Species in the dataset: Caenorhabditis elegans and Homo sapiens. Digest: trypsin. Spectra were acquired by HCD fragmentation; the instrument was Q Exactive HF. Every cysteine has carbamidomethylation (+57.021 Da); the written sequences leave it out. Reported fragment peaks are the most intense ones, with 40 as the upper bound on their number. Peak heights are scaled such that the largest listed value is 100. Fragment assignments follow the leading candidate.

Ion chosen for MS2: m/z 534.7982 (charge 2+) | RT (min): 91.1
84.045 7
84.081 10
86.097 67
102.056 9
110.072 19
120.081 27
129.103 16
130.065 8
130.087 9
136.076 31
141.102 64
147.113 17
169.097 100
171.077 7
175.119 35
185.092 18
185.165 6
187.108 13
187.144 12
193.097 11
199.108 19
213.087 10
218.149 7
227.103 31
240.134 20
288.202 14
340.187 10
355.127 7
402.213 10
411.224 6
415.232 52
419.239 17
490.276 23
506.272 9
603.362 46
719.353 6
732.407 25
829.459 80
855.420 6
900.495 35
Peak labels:
mz,ion
175.119,y1 +R
419.239,y3 +PF
490.276,y4 +A
603.362,y5 +L
732.407,y6 +E
829.459,y7 +P
415.232,y7²⁺
900.495,y8 +A
169.097,b2 +AP
240.134,b3 +A
402.213,y3-NH3
141.102,a2
199.108,PE-CO internal
227.103,PE internal
340.187,PEL internal
411.224,APEL internal
84.045,E-H2O immonium
86.097,L/I immonium
102.056,E immonium
120.081,F immonium
Leading candidate: APAPELAPFR
Conf.: secure
Explained intensity: 75%
Backbone bonds with an ion: 7 of 9
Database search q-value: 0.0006
From protein: long-chain-fatty-acid--CoA ligase (acs-4, Q20121)
Residues: 251-260
Protein's organism: Caenorhabditis elegans
Observed mass: 1067.582 Da
Order taken from the database: A1-P2, P8-F9